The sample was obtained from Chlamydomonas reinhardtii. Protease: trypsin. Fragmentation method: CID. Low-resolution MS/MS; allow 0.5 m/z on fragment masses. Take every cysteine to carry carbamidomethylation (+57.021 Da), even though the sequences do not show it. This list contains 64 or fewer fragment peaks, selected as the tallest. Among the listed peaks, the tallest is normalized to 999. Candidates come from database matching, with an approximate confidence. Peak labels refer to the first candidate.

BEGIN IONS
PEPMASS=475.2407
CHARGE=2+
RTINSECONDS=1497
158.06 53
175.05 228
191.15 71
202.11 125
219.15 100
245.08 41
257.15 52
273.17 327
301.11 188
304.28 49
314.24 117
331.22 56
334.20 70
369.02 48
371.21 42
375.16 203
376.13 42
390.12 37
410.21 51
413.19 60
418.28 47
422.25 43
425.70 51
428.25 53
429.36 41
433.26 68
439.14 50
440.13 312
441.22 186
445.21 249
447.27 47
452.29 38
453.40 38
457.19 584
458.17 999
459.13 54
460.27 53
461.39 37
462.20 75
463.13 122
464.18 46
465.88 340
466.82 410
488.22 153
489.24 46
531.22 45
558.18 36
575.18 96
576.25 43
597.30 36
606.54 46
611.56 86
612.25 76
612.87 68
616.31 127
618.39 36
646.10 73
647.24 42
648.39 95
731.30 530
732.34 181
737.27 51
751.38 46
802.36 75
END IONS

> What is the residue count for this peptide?
Residues: 8.

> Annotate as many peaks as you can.
175.05 = y1; 375.16 = y3; 488.22 = y4; 616.31 = y5; 731.30 = y6; 802.36 = y7; 219.15 = b2; 334.20 = b3; 462.20 = b4; 575.18 = b5; 158.06 = y1-NH3; 445.21 = b4-NH3; 558.18 = b5-NH3; 191.15 = a2; 465.88 = prec-H2O++; 376.13 = y3 isotope; 489.24 = y4 isotope; 576.25 = b5 isotope; 732.34 = y6 isotope

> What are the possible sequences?
#1 FADQLAER: 0.99

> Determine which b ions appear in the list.
b2, b3, b4 and b5.

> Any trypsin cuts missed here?
Missed cleavages: none.

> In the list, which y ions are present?
y1, y3, y4, y5, y6 and y7.